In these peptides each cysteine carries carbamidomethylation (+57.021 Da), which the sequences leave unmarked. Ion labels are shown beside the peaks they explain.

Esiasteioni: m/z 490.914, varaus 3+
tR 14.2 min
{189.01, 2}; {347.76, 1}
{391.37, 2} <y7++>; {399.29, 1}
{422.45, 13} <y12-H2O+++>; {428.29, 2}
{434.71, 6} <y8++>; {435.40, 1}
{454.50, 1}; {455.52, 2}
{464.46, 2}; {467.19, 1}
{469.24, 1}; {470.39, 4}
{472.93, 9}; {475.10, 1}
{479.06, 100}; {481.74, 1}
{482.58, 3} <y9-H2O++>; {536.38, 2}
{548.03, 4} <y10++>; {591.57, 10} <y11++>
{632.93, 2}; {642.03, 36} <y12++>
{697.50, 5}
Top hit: STTSLLSSSAHHSR - 0.99
Molecular formula: C59H99N21O23
Matched intensity: 35%
Bond coverage: 5 of 13
Protein's organism: Schizosaccharomyces pombe
Measured neutral mass: 1469.720 Da

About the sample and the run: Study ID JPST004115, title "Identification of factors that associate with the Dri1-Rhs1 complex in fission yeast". The sample was prepared from Schizosaccharomyces pombe. Affinity co-purification of the Dri1-Rhs1 complex versus mock purification; LC-MS/MS on an LTQ Orbitrap. Experimental condition: treatment: Dri1-Rhs1 complex pull-down. Digested with trypsin. The spectra were recorded on LTQ Orbitrap. Fragment masses are of low resolution, good to about 0.5 m/z.